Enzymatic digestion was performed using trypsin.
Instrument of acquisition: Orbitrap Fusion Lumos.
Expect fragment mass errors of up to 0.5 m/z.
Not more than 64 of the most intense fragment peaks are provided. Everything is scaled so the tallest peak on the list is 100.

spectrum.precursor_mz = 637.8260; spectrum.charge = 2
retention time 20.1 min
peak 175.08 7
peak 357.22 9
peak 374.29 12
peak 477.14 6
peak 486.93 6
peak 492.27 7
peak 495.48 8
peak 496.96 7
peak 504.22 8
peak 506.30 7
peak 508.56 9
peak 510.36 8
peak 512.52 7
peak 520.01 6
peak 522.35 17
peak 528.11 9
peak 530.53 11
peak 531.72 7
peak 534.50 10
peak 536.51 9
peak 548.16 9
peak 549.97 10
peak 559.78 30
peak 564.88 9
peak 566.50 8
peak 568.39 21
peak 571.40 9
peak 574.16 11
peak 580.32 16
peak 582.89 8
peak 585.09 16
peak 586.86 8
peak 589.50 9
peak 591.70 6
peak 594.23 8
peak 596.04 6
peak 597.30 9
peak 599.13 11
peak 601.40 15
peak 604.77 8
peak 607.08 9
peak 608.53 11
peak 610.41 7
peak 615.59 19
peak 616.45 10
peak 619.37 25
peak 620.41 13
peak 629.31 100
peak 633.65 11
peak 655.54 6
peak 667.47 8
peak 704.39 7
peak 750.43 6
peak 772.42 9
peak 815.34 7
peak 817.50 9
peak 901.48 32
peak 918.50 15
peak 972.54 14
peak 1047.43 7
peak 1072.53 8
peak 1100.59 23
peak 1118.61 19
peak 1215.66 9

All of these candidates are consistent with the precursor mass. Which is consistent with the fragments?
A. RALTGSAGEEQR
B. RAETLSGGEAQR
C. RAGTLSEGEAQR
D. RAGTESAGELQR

Answer: B

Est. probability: 99%
Ions assigned: 175.08: y1; 357.22: b3; 374.29: y3; 486.93: b10++; 559.78: y11++; 571.40: b5; 629.31: p-H2O++; 704.39: y7; 772.42: b8; 817.50: y8; 901.48: b9; 918.50: y9; 972.54: b10; 1047.43: y10; 1100.59: b11; 1118.61: y11